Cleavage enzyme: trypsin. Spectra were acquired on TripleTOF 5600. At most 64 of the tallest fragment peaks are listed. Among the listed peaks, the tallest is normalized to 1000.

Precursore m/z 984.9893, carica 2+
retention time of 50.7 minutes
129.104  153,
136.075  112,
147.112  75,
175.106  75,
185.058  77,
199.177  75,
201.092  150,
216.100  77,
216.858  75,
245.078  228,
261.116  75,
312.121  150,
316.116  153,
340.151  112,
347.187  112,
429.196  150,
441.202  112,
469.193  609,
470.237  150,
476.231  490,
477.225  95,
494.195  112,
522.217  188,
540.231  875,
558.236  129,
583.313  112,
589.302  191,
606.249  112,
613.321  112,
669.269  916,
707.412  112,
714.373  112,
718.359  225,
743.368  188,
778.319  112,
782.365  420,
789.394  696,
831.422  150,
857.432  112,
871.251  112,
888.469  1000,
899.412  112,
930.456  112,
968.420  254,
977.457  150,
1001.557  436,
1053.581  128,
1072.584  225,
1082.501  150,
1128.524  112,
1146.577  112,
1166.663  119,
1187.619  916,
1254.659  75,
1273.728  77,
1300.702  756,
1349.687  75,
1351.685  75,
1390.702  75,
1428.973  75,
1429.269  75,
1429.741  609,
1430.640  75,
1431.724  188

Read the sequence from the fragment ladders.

The uncharged mass of the precursor at m/z 984.9893 (2+) is 1967.964 Da.

Reading from the C-terminal end, the y series starts at water plus a proton (19.018):
y1 147.112: +128.094 = K
y3 347.187: +200.075 = a gap (could be A + E, in either order)
y4 476.231: +129.044 = E
y6 718.359: +242.128 = a gap (could be E + L/I, or K + N, in either order)
y7 789.394: +71.035 = A
y8 888.469: +99.075 = V
y9 1001.557: +113.088 = L/I
y10 1072.584: +71.027 = A
y11 1187.619: +115.035 = D
y12 1300.702: +113.083 = L/I
y13 1429.741: +129.039 = E
Remaining mass between the last y ion and MH+: 539.23 = a gap that this step does not resolve

We read the b series from the N-terminus, starting from a proton (1.007):
b 340.151: +339.144 = a gap that this step does not resolve
b 469.193: +129.042 = E
b 540.231: +71.038 = A
b 669.269: +129.038 = E
b 782.365: +113.096 = L/I
b 968.420: +186.055 = a gap (could be A + D, or E + G, in either order)

Result: <gap 339.144>EAELDALVA<gap 242.128>E<gap 200.075>K, incomplete where a mass is shown. Read L as L or I.

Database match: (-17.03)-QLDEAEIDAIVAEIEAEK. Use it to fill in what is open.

- (-17.03)-QLD: calculated 339.143, observed 339.144
- EI: calculated 242.127, observed 242.128
- AE: calculated 200.080, observed 200.075
Calculated mass 1967.958 Da; observed 1967.964 Da.

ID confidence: 99%
What each peak is:
  129.104 y1-H2O+
  147.112 y1+
  245.078 internal DE
  316.116 internal DEA
  340.151 b3+
  347.187 y3+
  429.196 internal LDEA
  469.193 b4+
  476.231 y4+
  522.217 b5-H2O+
  540.231 b5+
  669.269 b6+
  718.359 y6+
  782.365 b7+
  789.394 y7+
  888.469 y8+
  968.420 b9+
  1001.557 y9+
  1072.584 y10+
  1187.619 y11+
  1300.702 y12+
  1429.741 y13+